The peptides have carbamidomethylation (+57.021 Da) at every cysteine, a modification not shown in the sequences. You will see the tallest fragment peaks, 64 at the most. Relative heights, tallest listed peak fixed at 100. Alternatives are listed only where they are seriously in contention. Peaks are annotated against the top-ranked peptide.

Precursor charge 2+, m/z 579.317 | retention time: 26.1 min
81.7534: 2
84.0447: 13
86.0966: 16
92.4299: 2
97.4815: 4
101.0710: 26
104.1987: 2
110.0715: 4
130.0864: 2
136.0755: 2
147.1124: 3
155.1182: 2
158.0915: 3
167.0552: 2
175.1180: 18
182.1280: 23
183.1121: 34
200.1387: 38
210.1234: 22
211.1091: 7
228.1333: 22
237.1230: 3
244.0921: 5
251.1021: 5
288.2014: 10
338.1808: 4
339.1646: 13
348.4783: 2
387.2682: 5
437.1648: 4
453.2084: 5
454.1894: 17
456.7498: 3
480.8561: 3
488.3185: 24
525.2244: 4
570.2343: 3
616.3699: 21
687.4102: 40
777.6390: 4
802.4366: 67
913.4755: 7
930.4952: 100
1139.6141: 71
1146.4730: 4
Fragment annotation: y1 at 175.1180, y2 at 288.2014, y3 at 387.2682, y4 at 488.3185, y5 at 616.3699, y6 at 687.4102, y7 at 802.4366, y8 at 930.4952, b2 at 228.1333, y1-NH3 at 158.0915, y8-NH3 at 913.4755, y8-H2O^2 at 456.7498, b2-H2O at 210.1234, b2-NH3 at 211.1091, b3-H2O at 338.1808, b3-NH3 at 339.1646, b4-H2O at 453.2084, b4-NH3 at 454.1894, b5-NH3 at 525.2244, a1 at 101.0710, a2 at 200.1387, int QD at 244.0921, Imm-Q-NH3 at 84.0447, Imm-L/I at 86.0966
Candidates:
* QVQDAQTVLR (very high, 99%)
Chemical formula: C48H84N16O17
Calculated mass: 1156.6200 Da
Cleavages seen: 8 of 9
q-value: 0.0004

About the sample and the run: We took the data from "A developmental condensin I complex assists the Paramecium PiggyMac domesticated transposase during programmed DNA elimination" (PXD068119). The sample was prepared from Paramecium tetraurelia. The peptides come from proteins digested with trypsin. Recorded on timsTOF Pro 2.